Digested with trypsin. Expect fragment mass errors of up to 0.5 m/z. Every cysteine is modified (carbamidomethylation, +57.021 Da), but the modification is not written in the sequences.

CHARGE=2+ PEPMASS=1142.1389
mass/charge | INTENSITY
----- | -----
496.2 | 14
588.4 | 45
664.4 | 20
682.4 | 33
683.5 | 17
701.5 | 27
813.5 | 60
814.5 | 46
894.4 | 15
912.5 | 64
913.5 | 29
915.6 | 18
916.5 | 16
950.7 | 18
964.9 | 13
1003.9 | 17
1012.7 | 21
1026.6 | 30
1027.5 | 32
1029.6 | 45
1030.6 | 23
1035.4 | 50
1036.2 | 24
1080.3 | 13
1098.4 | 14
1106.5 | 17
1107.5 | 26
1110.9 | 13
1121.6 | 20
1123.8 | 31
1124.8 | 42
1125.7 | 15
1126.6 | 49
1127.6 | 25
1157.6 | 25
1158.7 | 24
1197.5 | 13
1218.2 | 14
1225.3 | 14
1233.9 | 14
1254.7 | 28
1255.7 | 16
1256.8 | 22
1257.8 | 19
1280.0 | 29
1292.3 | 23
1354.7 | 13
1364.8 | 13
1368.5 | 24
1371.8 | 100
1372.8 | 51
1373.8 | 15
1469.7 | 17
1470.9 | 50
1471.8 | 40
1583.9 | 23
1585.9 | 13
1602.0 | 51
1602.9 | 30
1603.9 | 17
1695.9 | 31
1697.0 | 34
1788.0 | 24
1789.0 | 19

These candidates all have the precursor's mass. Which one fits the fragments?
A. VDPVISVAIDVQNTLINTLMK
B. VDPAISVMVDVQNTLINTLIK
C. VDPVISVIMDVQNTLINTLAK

It is B, VDPAISVMVDVQNTLINTLIK.

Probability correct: 0.99
Fragment ions: 1371.8 (y12), 912.5 (b9), 813.5 (b8), 1372.8 (y12 13C), 1602.0 (y14), 1470.9 (y13), 1035.4 (y19++), 1126.6 (b11), 588.4 (y5), 1029.6 (y9), 1471.8 (y13 13C), 1697.0 (b16 13C), 682.4 (b7), 1027.5 (b10), 1695.9 (b16), 1602.9 (y14 13C), 913.5 (b9 13C), 1254.7 (b12), 701.5 (y6), 1157.6 (y10), 1127.6 (b11 13C), 1788.0 (y16), 1030.6 (y9 13C), 1583.9 (y14-H2O), 1256.8 (y11), 664.4 (b7-H2O), 1789.0 (y16 13C), 1257.8 (y11 13C), 915.6 (y8), 1469.7 (b14), 1255.7 (b12 13C), 894.4 (b9-H2O or y16++), 496.2 (b5)